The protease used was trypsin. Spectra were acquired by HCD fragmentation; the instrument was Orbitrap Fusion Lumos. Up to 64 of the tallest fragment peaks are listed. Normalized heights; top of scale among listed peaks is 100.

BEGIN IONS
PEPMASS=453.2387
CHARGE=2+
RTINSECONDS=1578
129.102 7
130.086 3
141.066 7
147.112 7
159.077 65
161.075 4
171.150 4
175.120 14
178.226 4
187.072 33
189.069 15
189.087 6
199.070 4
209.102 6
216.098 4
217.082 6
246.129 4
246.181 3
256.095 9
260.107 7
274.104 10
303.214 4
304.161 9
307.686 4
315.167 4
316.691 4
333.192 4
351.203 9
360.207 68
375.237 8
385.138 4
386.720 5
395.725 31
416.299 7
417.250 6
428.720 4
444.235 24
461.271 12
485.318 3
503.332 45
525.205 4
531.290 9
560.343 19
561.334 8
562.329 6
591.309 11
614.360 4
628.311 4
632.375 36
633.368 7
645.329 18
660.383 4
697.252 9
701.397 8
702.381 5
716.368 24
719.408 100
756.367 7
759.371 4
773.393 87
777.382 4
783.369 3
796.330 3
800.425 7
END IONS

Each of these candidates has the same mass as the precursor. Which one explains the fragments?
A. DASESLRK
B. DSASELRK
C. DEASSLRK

Option A. Matched fragment ions of the b and y series: 12 for A, 8 for B and 6 for C.

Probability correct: 99%
Interpreted peaks: y1-H2O = 129.102; y1-NH3 = 130.086; y1 = 147.112; a2 = 159.077; b2 = 187.072; internal SE-CO = 189.087; internal SE-H2O = 199.070; internal SE = 217.082; b3-H2O = 256.095; b3 = 274.104; y2 = 303.214; y5-H2O^2 = 307.686; y5^2 = 316.691; y6-H2O^2 = 351.203; y6^2 = 360.207; b4-H2O = 385.138; y7-H2O^2 = 386.720; y7^2 = 395.725; y3 = 416.299; precursor-H2O^2 = 444.235; y4-H2O = 485.318; y4 = 503.332; y5-H2O = 614.360; y5 = 632.375; y6-H2O = 701.397; y6-NH3 = 702.381; y6 = 719.408; b7 = 759.371